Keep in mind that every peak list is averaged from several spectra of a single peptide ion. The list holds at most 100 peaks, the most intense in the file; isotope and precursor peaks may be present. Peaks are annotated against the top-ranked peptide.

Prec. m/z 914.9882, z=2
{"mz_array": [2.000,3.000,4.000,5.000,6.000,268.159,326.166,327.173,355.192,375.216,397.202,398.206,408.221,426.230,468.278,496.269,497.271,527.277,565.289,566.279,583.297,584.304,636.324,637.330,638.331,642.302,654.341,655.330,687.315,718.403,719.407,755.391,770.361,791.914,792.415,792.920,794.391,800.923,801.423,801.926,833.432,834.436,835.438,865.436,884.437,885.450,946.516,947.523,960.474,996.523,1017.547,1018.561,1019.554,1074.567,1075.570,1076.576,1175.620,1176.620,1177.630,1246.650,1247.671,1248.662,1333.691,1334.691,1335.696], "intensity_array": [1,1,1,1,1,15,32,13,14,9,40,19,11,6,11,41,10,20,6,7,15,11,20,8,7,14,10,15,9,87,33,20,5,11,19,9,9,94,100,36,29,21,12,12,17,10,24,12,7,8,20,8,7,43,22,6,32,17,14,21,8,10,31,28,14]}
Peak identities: 375.22 (y3), 718.40 (y6), 833.43 (y7), 946.52 (y8), 1017.55 (y9), 1074.57 (y10), 1175.62 (y11), 1246.65 (y12), 1333.69 (y13), 800.92 (y16^2), 326.17 (b3), 397.20 (b4), 496.27 (b5), 583.30 (b6), 654.34 (b7), 755.39 (b8), 996.52 (b11), 791.91 (y16-H2O^2), 792.42 (y16-NH3^2), 565.29 (b6-H2O), 636.32 (b7-H2O), 794.39 (b9-H2O), 865.44 (b10-H2O), 468.28 (a5), 268.16 (int(PAV)), 355.19 (int(PAVS)), 426.23 (int(PAVSA)), 527.28 (int(PAVSAT)), 327.17 (b3 iso1), 398.21 (b4 iso1), 497.27 (b5 iso1), 584.30 (b6 iso1), 637.33 (b7-H2O iso1), 719.41 (y6 iso1), 792.92 (y16-NH3^2 iso1), 801.42 (y16^2 iso1), 801.93 (y16^2 iso2), 834.44 (y7 iso1), 835.44 (y7 iso2), 947.52 (y8 iso1), 1018.56 (y9 iso1), 1019.55 (y9 iso2), 1075.57 (y10 iso1), 1076.58 (y10 iso2), 1176.62 (y11 iso1), 1177.63 (y11 iso2), 1247.67 (y12 iso1), 1248.66 (y12 iso2), 1334.69 (y13 iso1), 1335.70 (y13 iso2)
Best hit: DLPAVSATGAIDPFVEVK
Confidence: 99%
Alternative assignments: none in contention
Share of listed intensity explained: 92%

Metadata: The material is from Zea mays. These are CID spectra.